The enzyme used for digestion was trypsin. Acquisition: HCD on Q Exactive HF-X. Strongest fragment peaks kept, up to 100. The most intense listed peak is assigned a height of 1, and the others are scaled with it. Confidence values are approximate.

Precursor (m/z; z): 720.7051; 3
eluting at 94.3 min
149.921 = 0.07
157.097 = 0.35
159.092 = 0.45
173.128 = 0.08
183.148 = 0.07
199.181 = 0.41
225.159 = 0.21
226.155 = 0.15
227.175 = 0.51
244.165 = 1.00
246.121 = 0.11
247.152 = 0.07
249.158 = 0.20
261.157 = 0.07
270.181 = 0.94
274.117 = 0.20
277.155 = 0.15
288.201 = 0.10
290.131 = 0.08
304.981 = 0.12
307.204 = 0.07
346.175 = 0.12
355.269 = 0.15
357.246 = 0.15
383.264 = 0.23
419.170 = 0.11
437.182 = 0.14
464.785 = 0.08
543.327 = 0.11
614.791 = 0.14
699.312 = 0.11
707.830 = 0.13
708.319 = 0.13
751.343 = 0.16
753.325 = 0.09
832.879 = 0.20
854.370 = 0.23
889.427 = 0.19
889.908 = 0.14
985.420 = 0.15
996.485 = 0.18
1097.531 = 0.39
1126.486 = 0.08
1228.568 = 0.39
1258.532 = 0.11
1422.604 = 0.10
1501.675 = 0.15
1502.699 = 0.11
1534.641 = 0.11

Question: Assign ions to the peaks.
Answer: b2+ (157.097), imm W (159.092), int(LL-CO) (199.181), y2-H2O+ (226.155), int(LL) (227.175), y2+ (244.165), int(SW-CO) (246.121), int(LY-CO) (249.158), b3+ (270.181), int(SW) (274.117), int(LY) (277.155), a4+ (355.269), y3+ (357.246), b4+ (383.264), int(WMT) (419.170), int(YSW) (437.182), y4+ (543.327), y10++ (614.791), y11-NH3++ (699.312), y11++ (707.830), y12++ (751.343), y13++ (832.879), y14++ (889.427), y8+ (996.485), y9+ (1097.531), y10+ (1228.568), y12+ (1501.675)

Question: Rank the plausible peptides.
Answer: GVLLLYSWMTDSNHWLPK 99%

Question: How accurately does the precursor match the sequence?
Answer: Error in ppm: +2.8 (calculated m/z 720.7031).

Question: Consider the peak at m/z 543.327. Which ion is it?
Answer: The ion at m/z 543.327 is y4+, corresponding to the last 4 residues (WLPK), charge 1+.

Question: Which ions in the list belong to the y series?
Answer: y2, y3, y4, y8, y9, y10, y11, y12, y13 and y14.